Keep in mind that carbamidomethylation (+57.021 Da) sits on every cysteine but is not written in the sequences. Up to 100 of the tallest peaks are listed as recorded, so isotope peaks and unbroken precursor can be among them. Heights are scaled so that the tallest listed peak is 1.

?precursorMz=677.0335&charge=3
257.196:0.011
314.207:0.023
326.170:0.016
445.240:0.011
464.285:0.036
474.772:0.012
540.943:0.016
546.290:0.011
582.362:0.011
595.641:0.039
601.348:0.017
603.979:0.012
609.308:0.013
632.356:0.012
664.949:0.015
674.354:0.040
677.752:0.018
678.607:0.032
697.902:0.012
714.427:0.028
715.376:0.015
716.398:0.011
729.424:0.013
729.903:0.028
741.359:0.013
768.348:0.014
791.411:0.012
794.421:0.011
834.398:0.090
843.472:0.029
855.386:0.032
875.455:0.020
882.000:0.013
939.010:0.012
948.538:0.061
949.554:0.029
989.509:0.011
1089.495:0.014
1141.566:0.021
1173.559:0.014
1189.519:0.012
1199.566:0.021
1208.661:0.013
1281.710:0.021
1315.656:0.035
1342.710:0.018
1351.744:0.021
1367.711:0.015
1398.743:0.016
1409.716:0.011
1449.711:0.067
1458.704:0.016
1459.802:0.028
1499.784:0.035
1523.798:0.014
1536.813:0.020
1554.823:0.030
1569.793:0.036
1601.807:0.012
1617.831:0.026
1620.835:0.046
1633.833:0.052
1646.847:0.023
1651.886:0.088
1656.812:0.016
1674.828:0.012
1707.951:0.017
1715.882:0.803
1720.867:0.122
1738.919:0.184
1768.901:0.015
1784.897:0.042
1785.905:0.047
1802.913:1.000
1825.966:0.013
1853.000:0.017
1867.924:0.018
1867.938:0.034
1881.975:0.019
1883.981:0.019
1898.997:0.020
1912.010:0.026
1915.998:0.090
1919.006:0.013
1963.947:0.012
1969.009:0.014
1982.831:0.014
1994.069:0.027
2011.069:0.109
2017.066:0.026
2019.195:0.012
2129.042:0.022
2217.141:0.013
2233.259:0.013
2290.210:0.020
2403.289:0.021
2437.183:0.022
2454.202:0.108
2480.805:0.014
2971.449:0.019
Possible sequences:
#1 LLSPCLHM[+15.9949]LPHLHFGLK (near certain, 99%)
Modified residues: oxidation on M8
Molecular formula: C94H149N25O21S2
Monoisotopic mass: 2028.0801 Da
Mass error: -0.7 ppm
Intensity explained: 58%
From protein: Lysine--tRNA ligase (Kars1, Q99MN1)
Protein's organism: Mus musculus
Measured neutral mass: 2028.079 Da
Ions assigned: 314.207 (b3); 464.285 (y4); 474.772 (y8^2); 601.348 (y5); 697.902 (y12-64^2); 714.427 (y6); 729.903 (y12^2); 768.348 (int PCLHM[+15.9949]L); 948.538 (y8); 1208.661 (y10); 1281.710 (y11-64); 1315.656 (b11); 1554.823 (y13-64); 1601.807 (y13-17); 1651.886 (y14-64); 1715.882 (y14); 1738.919 (y15-64); 1784.897 (y15-18); 1785.905 (y15-18+i); 1802.913 (y15); 1915.998 (y16)

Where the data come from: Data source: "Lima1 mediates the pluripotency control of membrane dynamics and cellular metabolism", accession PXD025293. The sample was taken from Mus musculus. The proteins underwent trypsin digestion. These spectra were measured on timsTOF Pro. Fragment m/z values are singly charged equivalents where a charge could be assigned, and as recorded otherwise.